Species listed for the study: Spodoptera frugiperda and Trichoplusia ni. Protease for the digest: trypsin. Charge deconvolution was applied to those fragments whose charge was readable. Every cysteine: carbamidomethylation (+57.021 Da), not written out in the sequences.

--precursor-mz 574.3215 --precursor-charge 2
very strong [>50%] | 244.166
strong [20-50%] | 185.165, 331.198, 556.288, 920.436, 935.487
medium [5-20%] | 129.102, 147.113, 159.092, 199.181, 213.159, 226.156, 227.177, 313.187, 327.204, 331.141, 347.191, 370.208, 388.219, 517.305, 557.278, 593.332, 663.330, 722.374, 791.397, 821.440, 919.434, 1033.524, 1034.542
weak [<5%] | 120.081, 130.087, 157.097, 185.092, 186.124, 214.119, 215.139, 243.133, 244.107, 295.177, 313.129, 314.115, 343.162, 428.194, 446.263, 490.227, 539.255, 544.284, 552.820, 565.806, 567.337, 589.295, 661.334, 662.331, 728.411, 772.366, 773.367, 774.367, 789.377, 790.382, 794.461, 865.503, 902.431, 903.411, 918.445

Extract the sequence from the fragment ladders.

The neutral mass of the precursor (m/z 574.3215, 2+) is 1146.628 Da.

y fragments, read from the C-terminus, starting with one water and one proton (19.018):
y1 147.113: +128.095 = K
y3 347.191: +200.078 = a gap consistent with A + E
y4 446.263: +99.072 = V
y5 593.332: +147.069 = F
y6 722.374: +129.042 = E
y7 821.440: +99.066 = V
y8 935.487: +114.047 = N
How far from the last y ion to MH+? 212.15 = a gap consistent with L/I + V

b ladder as read from the N-terminus, with a proton (1.007) as the base:
b2 213.159: +212.152 = a gap consistent with L/I + V
b3 327.204: +114.045 = N

These singly charged ions give only part of the sequence: [212.152]NVEFV[200.078]K.

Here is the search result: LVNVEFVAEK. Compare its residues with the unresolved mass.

212.152 = LV (calculated 212.152)
200.078 = AE (calculated 200.080)
The whole peptide comes to 1146.628 Da, against 1146.628 measured.

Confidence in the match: high
Ions assigned:
- Imm-F, 120.081
- y1-H2O, 129.102
- y1-NH3, 130.087
- y1, 147.113
- a2, 185.165
- b2, 213.159
- int. VNV, 313.187
- b3, 327.204
- int. NVE, 343.162
- y3, 347.191
- y4, 446.263
- p-NH3^2, 565.806
- y5, 593.332
- y6, 722.374
- y7, 821.440
- y8, 935.487